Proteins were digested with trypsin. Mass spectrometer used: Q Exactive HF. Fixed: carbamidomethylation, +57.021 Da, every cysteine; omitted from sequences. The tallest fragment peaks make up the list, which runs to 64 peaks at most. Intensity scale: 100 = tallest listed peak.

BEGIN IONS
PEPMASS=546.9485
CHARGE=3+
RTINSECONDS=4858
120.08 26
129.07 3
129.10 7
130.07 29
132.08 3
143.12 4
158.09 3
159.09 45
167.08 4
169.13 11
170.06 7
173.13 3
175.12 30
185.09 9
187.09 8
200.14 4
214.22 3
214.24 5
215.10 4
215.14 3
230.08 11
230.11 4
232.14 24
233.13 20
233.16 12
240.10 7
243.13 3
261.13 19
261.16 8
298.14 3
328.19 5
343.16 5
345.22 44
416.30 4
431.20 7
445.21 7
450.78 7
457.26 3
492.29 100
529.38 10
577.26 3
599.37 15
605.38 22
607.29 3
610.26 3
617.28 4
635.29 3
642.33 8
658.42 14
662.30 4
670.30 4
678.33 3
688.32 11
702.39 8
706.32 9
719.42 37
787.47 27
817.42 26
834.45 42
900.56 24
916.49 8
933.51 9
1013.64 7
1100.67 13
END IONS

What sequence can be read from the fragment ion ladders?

In neutral form, the 3+ precursor at m/z 546.9485 has a mass of 1637.824 Da.

In the y series, reading runs from the C-terminus and begins at water plus a proton (19.018):
y1 175.12: +156.10 = R
y2 232.14: +57.02 = G
y3 345.22: +113.08 = L/I
y4 492.29: +147.07 = F
y5 605.38: +113.09 = L/I
y6 719.42: +114.04 = N
y7 834.45: +115.03 = D
y8 933.51: +99.06 = V
From the last y ion up to MH+: 705.32 = an unassigned stretch

We read the b series from the N-terminus, starting from a proton (1.007):
b2 261.13: +260.12 = a gap, perhaps L/I + M(+15.99), or P + Y
b 635.29: +374.16 = an unassigned stretch
b 706.32: +71.03 = A

These steps get as far as (260.12 Da)(374.16 Da)AVDNLFLGR, leaving the gaps open. Leu and Ile weigh the same, so both are written L.

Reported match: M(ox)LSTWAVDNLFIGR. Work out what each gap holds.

260.12 Da is M(ox)L, whose residues add up to 260.119.
374.16 Da is STW, whose residues add up to 374.159.
Its calculated mass is 1637.824 Da, and the precursor gives 1637.824.

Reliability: 99%
Interpreted peaks: y4 = 492.29, immonium W = 159.09, y3 = 345.22, y7 = 834.45, y6 = 719.42, y1 = 175.12, immonium F = 120.08, y7-NH3 = 817.42, y2 = 232.14, y5 = 605.38, a2 = 233.13, b2 = 261.13, internal LF-CO = 233.16, internal DN = 230.08, b6-H2O = 688.32, y8 = 933.51, b6 = 706.32, b6-CH4SO = 642.33, y6-NH3 = 702.39, y8-NH3 = 916.49, internal LF = 261.16, b4-H2O = 431.20, y3-NH3 = 328.19, b5-H2O = 617.28, internal VD = 215.10, b5 = 635.29, y1-NH3 = 158.09, a5 = 607.29, a6 = 678.33